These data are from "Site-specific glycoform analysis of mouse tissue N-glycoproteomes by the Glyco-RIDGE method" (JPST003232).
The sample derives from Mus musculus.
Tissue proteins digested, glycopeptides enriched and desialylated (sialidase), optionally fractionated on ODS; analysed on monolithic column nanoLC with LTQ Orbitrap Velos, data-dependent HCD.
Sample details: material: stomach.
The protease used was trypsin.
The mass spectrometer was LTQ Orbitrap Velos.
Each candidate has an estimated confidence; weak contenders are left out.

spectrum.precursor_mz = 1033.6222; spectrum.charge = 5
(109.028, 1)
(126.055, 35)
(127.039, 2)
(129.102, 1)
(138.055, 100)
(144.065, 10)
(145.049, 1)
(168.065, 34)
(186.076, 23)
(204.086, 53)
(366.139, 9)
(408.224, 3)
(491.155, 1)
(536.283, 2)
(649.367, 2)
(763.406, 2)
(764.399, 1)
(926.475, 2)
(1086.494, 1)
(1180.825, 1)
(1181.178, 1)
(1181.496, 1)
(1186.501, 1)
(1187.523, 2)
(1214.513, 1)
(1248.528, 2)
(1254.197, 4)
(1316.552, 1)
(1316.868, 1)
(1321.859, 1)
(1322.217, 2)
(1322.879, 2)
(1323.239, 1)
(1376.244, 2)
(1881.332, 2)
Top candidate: SC(+57.02)QDINEC(+57.02)EHRNHTC(+57.02)TSLQTC(+57.02)YNLQGGFK, glycosylated (about 1607 Da of glycan, composition uncertain) (confidence 90%)
Observed mass: 5163.075 Da
Peaks accounted for: 129.102 y1-H2O; 138.055 HexNAc fragment oxonium; 144.065 HexNAc fragment oxonium; 168.065 HexNAc-2H2O oxonium; 186.076 HexNAc-H2O oxonium; 204.086 HexNAc oxonium; 366.139 HexHexNAc oxonium; 408.224 y4; 491.155 b4; 536.283 y5; 649.367 y6; 763.406 y7; 926.475 y8; 1086.494 y9; 1186.501 Y0^3; 1254.197 Y1^3